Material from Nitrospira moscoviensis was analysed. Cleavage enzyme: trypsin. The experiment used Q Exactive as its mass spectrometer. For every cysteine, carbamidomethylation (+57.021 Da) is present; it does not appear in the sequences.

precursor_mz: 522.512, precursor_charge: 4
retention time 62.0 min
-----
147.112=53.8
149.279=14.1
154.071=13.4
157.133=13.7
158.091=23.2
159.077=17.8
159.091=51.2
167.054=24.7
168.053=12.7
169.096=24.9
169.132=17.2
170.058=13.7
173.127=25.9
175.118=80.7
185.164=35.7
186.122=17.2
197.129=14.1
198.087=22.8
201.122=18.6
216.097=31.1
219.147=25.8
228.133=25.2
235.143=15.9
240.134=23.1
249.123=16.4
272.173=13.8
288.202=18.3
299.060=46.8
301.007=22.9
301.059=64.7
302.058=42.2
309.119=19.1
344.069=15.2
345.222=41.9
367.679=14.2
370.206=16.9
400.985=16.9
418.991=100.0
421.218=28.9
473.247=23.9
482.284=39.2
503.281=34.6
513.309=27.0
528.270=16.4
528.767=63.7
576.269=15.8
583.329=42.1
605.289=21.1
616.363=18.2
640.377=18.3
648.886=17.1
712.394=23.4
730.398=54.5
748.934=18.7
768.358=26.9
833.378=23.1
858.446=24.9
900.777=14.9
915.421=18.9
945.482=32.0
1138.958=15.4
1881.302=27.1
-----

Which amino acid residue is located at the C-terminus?
That is arginine (R).

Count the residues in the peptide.
The peptide is 17 residues long.

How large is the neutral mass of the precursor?
2086.019 Da; that is (m/z − 1.00728) times 4.

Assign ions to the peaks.
175.118 y1 +R, 288.202 y2 +L, 345.222 y3 +G, 482.284 y4 +H, 583.329 y5 +T, 730.398 y6 +F, 858.446 y7 +Q, 945.482 y8 +S, 473.247 y8++, 605.289 b5, 768.358 b6 +Y, 915.421 b7 +F, 158.091 y1-NH3, 712.394 y6-H2O, 421.218 y7-NH3++, 528.270 y9-H2O++, 528.767 y9-NH3++, 249.123 a2

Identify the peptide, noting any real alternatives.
{"FEKEAYFVQSQFTHGLR": "firm"}